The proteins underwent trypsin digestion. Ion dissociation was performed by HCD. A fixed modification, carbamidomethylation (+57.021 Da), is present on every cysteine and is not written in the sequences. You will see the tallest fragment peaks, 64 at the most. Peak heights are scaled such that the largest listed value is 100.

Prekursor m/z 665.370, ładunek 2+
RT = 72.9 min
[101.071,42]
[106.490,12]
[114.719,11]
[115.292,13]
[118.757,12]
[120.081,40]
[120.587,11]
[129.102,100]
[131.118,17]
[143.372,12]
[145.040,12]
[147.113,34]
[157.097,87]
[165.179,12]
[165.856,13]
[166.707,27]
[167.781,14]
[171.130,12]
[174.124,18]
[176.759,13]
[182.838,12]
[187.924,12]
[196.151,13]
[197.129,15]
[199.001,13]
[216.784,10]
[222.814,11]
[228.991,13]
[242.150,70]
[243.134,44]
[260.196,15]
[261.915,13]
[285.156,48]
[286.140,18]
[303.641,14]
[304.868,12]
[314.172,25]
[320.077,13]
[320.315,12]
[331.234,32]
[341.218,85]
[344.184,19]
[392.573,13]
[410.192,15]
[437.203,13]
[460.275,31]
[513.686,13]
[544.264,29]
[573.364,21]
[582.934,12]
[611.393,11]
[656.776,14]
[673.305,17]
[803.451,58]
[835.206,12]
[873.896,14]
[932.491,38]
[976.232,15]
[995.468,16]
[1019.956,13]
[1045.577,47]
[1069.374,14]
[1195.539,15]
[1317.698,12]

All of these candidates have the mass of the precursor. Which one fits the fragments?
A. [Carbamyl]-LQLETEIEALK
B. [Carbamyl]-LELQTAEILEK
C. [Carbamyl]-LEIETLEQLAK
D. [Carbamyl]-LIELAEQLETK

Best fit: A
Matched b and y fragment ions: 10 for A, 4 for B, 4 for C and 2 for D.

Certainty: 99%
Peaks accounted for:
ion	m/z
imm(Q)	101.071
a1	129.102
y1	147.113
b1	157.097
y2	260.196
b2	285.156
internal IEA	314.172
y3	331.234
internal LET	344.184
y4	460.275
y5	573.364
y7	803.451
y8	932.491
y9	1045.577